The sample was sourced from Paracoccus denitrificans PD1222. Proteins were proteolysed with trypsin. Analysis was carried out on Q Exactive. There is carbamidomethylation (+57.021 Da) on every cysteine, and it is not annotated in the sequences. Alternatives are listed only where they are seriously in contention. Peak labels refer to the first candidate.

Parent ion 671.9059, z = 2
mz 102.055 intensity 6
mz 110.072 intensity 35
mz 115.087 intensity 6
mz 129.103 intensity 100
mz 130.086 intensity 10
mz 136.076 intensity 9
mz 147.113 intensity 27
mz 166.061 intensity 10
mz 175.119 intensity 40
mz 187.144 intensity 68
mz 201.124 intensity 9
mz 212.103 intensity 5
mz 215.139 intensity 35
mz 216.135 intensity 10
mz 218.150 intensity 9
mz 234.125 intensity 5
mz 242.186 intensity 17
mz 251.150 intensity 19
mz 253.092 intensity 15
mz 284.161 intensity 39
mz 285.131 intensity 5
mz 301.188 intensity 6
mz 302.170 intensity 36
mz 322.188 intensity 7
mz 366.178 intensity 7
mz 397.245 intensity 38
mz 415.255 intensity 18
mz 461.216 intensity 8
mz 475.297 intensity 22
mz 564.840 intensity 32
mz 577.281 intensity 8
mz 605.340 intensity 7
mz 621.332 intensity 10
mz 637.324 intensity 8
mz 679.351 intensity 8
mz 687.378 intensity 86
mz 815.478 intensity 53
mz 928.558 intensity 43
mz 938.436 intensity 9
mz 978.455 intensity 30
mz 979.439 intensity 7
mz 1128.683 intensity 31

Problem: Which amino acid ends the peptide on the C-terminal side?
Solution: R (arginine).

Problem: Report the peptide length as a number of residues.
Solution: Residues: 12.

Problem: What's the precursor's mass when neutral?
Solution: The calculation (m/z − 1.00728) × 2 returns 1341.797 Da.

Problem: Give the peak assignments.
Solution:
y1 175.12
y4 475.30
y6 687.38
y7 815.48
y8 928.56
y10 1128.68
y10(2+) 564.84
b2 215.14
b3 302.17
b4 415.26
b3-H2O 284.16
b4-H2O 397.25
a2 187.14
int. LS 201.12
int. IK 242.19
int. ATK 301.19

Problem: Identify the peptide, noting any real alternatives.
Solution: TLSIIKPDATKR - confident

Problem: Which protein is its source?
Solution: Nucleoside diphosphate kinase (ndk, A1B2U9), residues 6 to 17.

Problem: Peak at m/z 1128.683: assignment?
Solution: That's y10 at m/z 1128.683, in other words the last 10 residues (SIIKPDATKR), charge 1+.